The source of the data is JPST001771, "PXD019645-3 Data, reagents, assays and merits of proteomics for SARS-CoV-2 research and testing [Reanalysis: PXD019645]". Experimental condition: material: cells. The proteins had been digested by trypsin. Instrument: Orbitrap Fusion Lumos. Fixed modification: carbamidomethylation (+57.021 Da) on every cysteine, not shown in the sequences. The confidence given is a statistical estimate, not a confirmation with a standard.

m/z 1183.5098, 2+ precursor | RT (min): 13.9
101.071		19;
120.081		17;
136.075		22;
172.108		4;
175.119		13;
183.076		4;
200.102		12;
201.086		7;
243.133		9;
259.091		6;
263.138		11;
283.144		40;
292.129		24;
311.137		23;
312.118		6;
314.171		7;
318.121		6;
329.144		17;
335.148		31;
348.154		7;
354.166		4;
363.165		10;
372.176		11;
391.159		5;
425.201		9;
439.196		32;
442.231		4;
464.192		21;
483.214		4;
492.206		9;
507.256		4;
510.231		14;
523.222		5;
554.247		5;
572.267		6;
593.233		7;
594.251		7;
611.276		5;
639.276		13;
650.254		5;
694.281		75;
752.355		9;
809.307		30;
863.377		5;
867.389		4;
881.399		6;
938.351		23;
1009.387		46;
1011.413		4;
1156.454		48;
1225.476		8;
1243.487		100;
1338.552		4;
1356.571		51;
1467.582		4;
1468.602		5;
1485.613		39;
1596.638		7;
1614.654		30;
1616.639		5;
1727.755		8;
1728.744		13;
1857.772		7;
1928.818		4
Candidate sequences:
* FYQAELEELSFAEDTEECR (high, 99%)
Chemical formula: C102H148N24O39S; Calculated monoisotopic mass: 2365.0056 Da; Precursor mass error: -0.2 ppm; Matched intensity: 87%; Cleavages seen: 17 of 18; Neutral mass: 2365.005 Da; Order not shown by the fragments: F1-Y2
Ions assigned:
- y1, 175.119
- y2, 335.148
- y3, 464.192
- y4, 593.233
- y5, 694.281
- y6, 809.307
- y7, 938.351
- y8, 1009.387
- y9, 1156.454
- y10, 1243.487
- y11, 1356.571
- y12, 1485.613
- y13, 1614.654
- b2, 311.137
- b3, 439.196
- b4, 510.231
- b5, 639.276
- b6, 752.355
- b7, 881.399
- y2-17, 318.121
- y10-18, 1225.476
- y11-18, 1338.552
- y13-18, 1596.638
- a2, 283.144
- internal QA-28, 172.108
- internal AE-18, 183.076
- internal QA, 200.102
- internal AE, 201.086
- internal EL, 243.133
- internal EE, 259.091
- internal YQ, 292.129
- internal AEL, 314.171
- internal QAE, 329.144
- internal FAE, 348.154
- internal ELE-18, 354.166
- internal YQA, 363.165
- internal ELE, 372.176
- internal QAEL, 442.231
- internal YQAE, 492.206
- imm. Q, 101.071
- imm. F, 120.081
- imm. Y, 136.075